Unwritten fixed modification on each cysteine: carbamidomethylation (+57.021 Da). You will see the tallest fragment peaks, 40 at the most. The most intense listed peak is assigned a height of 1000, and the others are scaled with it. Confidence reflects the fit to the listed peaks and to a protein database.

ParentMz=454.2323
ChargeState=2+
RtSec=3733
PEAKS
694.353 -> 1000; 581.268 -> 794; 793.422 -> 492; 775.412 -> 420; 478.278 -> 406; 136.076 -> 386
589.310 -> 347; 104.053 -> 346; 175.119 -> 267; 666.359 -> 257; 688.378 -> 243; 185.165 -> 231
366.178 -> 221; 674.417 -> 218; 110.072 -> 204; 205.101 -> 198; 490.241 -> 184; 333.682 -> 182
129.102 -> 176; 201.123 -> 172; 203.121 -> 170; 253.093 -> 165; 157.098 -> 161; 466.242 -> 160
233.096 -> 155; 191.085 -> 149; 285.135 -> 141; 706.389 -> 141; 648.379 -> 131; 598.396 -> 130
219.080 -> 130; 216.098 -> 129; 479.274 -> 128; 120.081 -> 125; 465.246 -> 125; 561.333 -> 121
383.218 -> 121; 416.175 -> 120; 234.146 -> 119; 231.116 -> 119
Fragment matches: imm. M at 104.05, y1 at 175.12, a2 at 191.09, b2 at 219.08, y3 at 490.24, y4 at 589.31, y5 at 688.38, y6 at 775.41
Candidate peptides:
- MSVVWER picked at isotope +1, 90%
Calculated mass: 905.4429 Da

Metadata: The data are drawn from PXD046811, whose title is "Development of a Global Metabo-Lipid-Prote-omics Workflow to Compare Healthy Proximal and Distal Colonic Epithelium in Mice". Origin (species): Mus musculus. Recorded for this sample: genotype: wild type; health: healthy. The digestion used trypsin. The instrument in this experiment was Q Exactive HF-X; ions were fragmented by HCD.